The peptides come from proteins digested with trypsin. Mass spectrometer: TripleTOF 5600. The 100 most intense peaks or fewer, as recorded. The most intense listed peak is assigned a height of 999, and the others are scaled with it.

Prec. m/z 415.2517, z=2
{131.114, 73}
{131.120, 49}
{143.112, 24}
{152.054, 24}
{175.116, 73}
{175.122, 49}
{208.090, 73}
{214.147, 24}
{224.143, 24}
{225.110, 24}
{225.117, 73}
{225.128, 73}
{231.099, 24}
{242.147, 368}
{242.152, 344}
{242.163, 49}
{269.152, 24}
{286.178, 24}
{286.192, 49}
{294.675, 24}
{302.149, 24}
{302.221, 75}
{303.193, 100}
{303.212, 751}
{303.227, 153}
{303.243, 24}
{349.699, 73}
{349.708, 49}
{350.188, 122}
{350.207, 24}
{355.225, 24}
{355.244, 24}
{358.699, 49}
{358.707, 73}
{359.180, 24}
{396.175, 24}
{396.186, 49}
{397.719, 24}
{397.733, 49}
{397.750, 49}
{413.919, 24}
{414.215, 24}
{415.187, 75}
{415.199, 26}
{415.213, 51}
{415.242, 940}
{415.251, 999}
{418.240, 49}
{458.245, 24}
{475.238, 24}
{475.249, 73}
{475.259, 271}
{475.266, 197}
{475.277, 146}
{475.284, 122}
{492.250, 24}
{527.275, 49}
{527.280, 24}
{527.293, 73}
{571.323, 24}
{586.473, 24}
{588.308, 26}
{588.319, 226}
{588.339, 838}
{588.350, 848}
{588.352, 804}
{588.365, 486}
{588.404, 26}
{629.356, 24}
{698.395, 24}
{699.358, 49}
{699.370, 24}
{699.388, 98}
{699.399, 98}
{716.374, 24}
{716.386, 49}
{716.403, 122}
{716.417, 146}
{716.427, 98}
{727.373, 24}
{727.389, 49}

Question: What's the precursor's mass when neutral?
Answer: 828.489 Da, the result of (m/z minus 1.00728) times 2.

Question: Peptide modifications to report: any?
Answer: None to report.

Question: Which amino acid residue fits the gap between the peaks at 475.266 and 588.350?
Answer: Measured gap 113.084 versus residue mass 113.084: a match to leucine or isoleucine (L/I).

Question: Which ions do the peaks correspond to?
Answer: y1 +R 175.116, y2 +K 303.212, y3 +D 418.240, y4 +G 475.266, y5 +I 588.350, y5^2 294.675, y6 +Q 716.403, y6^2 358.707, b2 +IQ 242.152, b5 +IGD 527.280, y2-NH3 286.192, y5-NH3 571.323, y6-H2O 698.395, y6-NH3 699.370, y6-H2O^2 349.699, y6-NH3^2 350.188, b2-H2O 224.143

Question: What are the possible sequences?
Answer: IQIGDKR
Estimated probability: 0.99

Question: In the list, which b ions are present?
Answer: b2 and b5.

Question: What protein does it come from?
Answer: Oxygen-evolving enhancer protein 2, chloroplastic (PSBP, P11471), residues 220 to 226.